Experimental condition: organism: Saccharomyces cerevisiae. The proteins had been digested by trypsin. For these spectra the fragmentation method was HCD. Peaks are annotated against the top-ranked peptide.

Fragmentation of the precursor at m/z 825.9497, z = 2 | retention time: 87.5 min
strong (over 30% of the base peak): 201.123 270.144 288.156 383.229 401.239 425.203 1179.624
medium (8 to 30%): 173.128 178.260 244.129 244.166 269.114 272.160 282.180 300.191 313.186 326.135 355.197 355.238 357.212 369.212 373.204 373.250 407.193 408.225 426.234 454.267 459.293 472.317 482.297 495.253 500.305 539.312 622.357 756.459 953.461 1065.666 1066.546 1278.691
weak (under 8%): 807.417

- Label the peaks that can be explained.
  244.17 is a3; 272.16 is b3; 313.19 is int. PSK; 355.20 is b4-H2O; 373.20 is b4; 425.20 is y7-NH3^2; 454.27 is b5-H2O; 459.29 is y4; 622.36 is y5; 953.46 is y8; 1066.55 is y9; 1179.62 is y10; 1278.69 is y11

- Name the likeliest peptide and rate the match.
  SALTVIISEDYPSKK [98%]

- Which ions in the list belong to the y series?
  y4, y5, y8, y9, y10 and y11.

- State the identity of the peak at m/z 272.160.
  m/z 272.160, ion b3, the first 3 residues (SAL), charge 1+.